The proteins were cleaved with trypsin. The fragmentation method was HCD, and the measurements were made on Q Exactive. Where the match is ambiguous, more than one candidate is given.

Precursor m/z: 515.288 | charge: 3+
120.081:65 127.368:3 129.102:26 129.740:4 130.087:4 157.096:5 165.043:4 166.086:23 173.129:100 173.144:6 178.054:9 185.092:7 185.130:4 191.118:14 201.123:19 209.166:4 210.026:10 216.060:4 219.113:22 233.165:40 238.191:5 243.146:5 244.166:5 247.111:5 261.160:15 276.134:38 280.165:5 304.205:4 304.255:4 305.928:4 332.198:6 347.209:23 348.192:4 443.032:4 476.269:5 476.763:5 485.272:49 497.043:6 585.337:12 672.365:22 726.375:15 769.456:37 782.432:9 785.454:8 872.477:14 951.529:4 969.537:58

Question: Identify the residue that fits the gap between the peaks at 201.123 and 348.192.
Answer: A gap of 147.069 fits phenylalanine (F), residue mass 147.068.

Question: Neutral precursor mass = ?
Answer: 1542.842 Da, calculated as (m/z − 1.00728) × 3.

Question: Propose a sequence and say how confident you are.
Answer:
- SLFAGVPSLGENKPK (99%)

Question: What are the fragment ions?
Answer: y2 = 244.166, y7 = 785.454, y9 = 969.537, y9(2+) = 485.272, b2 = 201.123, b3 = 348.192, b7 = 672.365, y1-18 = 129.102, y1-17 = 130.087, y9-18 = 951.529, y9-18(2+) = 476.269, y9-17(2+) = 476.763, a2 = 173.129, int(GV) = 157.096, int(PS) = 185.092, int(FA-28) = 191.118, int(FA) = 219.113, int(LF-28) = 233.165, int(NK) = 243.146, int(LF) = 261.160, int(FAG) = 276.134, int(LFA) = 332.198, immonium F = 120.081

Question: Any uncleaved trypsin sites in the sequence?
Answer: There are none.

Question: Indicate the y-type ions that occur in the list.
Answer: y2, y7 and y9.

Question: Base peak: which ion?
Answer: Peak m/z 173.129 -> a2: the first 2 residues (SL), charge 1+, minus CO.